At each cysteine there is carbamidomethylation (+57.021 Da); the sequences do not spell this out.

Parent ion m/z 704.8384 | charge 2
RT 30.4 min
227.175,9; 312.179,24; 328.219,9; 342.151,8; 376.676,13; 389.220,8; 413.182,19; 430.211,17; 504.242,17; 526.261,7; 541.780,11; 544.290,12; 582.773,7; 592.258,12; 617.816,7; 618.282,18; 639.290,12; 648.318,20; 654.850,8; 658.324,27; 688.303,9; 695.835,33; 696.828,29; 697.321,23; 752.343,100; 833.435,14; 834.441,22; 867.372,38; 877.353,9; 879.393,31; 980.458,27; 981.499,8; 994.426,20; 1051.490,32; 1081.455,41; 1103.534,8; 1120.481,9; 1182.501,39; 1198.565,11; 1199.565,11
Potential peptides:
* LLTSDNFNDNQK: 99%
Mods: none
Mass error: -0.5 ppm
Share of listed intensity explained: 31%
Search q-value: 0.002
Residues whose order the peaks leave open: N6-F7, N10-K12
Explained peaks:
b2: 227.175
b3: 328.219
y3: 389.220
y4: 504.242
y5: 618.282
y11-H2O(2+): 639.290
precursor-H2O(2+): 695.835
y7: 879.393
y8: 994.426
y9: 1081.455
y10: 1182.501

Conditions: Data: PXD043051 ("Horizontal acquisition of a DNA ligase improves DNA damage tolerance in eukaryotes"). The biological material was derived from Adineta vaga. Sample details: material: whole animal soluble protein extract. Cleavage enzyme: trypsin. The spectra were recorded on timsTOF Pro.